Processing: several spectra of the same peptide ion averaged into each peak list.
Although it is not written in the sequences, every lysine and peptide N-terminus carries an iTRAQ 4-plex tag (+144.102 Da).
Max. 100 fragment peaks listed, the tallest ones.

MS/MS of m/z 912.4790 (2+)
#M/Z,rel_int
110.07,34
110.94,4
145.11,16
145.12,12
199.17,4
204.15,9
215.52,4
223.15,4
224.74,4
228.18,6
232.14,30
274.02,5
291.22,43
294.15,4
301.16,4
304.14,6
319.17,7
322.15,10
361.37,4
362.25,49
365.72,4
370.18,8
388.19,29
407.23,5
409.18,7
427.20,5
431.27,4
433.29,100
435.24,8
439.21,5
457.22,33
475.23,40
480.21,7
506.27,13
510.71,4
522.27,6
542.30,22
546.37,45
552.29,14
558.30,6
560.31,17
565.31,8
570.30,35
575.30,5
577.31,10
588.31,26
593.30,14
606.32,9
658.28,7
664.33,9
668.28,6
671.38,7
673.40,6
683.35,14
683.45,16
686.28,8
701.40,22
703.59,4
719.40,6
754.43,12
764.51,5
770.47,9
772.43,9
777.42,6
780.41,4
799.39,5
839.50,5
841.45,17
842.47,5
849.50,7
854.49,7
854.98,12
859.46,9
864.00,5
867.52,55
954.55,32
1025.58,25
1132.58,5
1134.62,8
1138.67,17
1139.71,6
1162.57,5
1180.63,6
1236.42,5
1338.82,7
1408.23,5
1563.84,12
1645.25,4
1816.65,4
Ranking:
- SSS[Phospho]SLLASPSHIAAK: favoured, 80%
- SSSS[Phospho]LLASPSHIAAK: outside chance, 15%
Same sequence; the site is what is uncertain.
Assignments (first sequence): {"Imm-H": 110.07, "a1": 204.15, "b1": 232.14, "y1": 291.22, "b2-H2O": 301.16, "int(PSH-H2O)": 304.14, "b2": 319.17, "int(PSH)": 322.15, "y2": 362.25, "b3-H3PO4": 388.19, "int(SPSH)": 409.18, "y3": 433.29, "int(PSHI)": 435.24, "b4-H3PO4": 475.23, "int(PSHIA)": 506.27, "y4": 546.37, "int(PSHIAA)": 577.31, "b5-H3PO4": 588.31, "b5-H2O": 668.28, "b5": 686.28, "b6-H3PO4": 701.40, "y6": 770.47, "b7-H3PO4": 772.43, "b6": 799.39, "y7-H2O": 849.50, "b8-H3PO4": 859.46, "y7": 867.52, "y8": 954.55, "y9": 1025.58, "y10": 1138.67, "b11-H3PO4": 1180.63}

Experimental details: Origin (species): Mus musculus. Note that fragmentation was by HCD.